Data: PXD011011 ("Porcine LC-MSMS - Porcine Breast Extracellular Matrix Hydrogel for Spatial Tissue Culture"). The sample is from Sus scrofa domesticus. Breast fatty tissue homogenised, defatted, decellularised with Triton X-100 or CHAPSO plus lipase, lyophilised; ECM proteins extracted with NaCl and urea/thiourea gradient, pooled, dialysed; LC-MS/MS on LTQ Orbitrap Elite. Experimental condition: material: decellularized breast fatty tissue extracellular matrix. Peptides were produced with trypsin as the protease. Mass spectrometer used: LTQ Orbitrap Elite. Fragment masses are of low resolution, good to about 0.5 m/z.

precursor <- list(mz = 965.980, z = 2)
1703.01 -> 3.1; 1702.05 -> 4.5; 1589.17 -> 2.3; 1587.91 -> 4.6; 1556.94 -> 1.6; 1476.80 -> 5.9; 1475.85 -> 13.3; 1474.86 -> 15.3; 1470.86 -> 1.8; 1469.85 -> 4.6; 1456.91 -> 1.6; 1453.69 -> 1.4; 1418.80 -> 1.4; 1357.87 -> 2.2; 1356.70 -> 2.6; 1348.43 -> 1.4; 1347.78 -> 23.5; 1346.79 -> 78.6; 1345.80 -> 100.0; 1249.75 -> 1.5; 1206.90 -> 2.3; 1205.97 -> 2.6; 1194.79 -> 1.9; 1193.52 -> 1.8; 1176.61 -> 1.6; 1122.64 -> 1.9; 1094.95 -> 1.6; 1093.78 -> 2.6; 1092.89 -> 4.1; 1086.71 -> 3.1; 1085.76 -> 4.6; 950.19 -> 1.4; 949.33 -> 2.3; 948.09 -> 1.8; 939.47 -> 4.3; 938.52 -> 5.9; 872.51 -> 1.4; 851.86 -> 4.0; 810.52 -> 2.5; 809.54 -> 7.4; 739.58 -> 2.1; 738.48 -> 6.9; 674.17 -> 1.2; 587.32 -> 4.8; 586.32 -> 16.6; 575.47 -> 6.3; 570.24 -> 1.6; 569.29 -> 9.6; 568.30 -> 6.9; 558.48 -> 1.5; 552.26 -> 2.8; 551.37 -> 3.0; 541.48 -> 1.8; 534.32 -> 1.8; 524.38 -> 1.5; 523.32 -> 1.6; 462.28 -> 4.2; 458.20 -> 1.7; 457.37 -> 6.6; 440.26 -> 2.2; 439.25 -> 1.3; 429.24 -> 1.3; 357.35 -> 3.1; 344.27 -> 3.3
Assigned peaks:
462.28	y4
575.47	y5 +I
738.48	y6 +Y
809.54	y7 +A
938.52	y8 +E
1085.76	y9 +F
1345.80	y11 +PY
1474.86	y12 +E
1587.91	y13 +L
1702.05	y14 +N
344.27	b3 +TQN
457.37	b4 +L
586.32	b5 +E
1122.64	b9
1356.70	b11 +AY
1469.85	b12 +I
357.35	y3-18
440.26	b4-17
568.30	b5-18
569.29	b5-17
458.20	b4+i
570.24	b5-17+i
587.32	b5+i
739.58	y6+i
810.52	y7+i
939.47	y8+i
1086.71	y9+i
1346.79	y11+i
1357.87	b11+i
1470.86	b12+i
1475.85	y12+i
1703.01	y14+i
ID: TQNLEPYFEAYISSLR
Confidence in the match: very strong, 99%
Modified residues: none; Formula: C88H131N21O28; Matched intensity: 79%; Precursor neutral mass: 1929.945 Da